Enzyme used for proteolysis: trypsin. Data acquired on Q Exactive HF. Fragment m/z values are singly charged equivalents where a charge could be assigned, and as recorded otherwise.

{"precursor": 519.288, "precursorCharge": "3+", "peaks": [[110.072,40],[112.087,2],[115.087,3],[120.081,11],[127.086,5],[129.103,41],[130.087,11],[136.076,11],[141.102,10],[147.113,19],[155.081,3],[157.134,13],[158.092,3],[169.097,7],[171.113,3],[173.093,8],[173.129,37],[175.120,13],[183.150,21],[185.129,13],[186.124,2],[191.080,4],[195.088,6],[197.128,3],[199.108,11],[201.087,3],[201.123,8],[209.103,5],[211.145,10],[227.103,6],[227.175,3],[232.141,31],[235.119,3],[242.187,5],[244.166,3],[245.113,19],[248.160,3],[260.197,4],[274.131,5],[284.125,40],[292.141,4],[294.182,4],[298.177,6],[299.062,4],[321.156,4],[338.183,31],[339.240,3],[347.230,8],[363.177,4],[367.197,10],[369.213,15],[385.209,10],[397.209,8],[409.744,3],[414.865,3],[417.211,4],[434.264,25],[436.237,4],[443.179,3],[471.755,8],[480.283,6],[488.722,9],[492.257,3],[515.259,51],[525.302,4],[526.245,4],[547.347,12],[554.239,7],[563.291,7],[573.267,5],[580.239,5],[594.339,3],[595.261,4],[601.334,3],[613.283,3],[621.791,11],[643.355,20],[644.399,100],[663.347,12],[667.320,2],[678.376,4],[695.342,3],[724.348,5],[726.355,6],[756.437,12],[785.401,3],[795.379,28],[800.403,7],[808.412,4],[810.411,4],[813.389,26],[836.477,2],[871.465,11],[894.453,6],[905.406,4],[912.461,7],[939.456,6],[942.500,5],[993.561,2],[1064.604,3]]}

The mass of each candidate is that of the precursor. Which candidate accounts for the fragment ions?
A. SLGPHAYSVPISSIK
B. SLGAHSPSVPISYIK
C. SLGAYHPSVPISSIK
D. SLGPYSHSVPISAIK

Candidate A: SLGPHAYSVPISSIK.

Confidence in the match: 99%
Annotation: 110.07 imm(H), 129.10 y1-18, 130.09 y1-17, 136.08 imm(Y), 147.11 y1, 173.13 a2, 201.12 b2, 242.19 y2-18, 260.20 y2, 292.14 internal-GPH, 298.18 internal-PIS, 347.23 y3, 363.18 internal-GPHA, 385.21 internal-PISS, 434.26 y4, 492.26 b5, 547.35 y5, 563.29 b6, 601.33 y11(2+), 644.40 y6, 678.38 y13(2+), 726.36 b7, 785.40 a8, 795.38 b8-18, 813.39 b8, 894.45 b9-18, 912.46 b9, 993.56 y9, 1064.60 y10